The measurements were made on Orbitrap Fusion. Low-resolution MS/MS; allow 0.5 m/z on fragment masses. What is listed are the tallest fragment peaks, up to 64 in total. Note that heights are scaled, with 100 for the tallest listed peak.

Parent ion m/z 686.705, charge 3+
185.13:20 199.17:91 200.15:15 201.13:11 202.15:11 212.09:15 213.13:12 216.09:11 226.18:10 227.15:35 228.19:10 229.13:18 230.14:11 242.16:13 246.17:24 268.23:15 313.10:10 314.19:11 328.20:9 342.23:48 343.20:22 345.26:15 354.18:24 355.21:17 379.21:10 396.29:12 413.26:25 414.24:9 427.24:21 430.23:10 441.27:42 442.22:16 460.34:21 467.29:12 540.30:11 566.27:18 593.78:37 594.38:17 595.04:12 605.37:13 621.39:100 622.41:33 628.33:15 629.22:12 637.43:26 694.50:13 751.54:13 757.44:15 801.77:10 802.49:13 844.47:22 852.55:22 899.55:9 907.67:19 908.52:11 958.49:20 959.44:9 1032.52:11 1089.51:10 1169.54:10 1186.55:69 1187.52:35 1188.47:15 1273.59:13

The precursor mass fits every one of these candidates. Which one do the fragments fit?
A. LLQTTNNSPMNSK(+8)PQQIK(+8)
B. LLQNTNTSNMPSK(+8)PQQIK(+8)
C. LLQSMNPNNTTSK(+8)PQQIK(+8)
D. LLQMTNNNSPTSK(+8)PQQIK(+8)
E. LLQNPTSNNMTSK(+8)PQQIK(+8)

Final answer: A, LLQTTNNSPMNSK(+8)PQQIK(+8). Ion matches (b and y): 18 for A, 13 for B, 11 for C, 10 for D and 10 for E.

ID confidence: 99%
Fragment assignments:
ion	m/z
a2	199.17
b2	227.15
y2	268.23
y3-NH3 or y6²⁺	379.21
y3	396.29
b5-NH3	540.30
y10²⁺	593.78
y5	621.39
y5 iso1	622.41
y11²⁺	637.43
y12²⁺	694.50
y13²⁺	751.54
y6	757.44
y14²⁺	801.77
y7	844.47
y15²⁺	852.55
y8	958.49
y8 iso1	959.44
y9	1089.51
y10	1186.55
y10 iso1	1187.52
y11	1273.59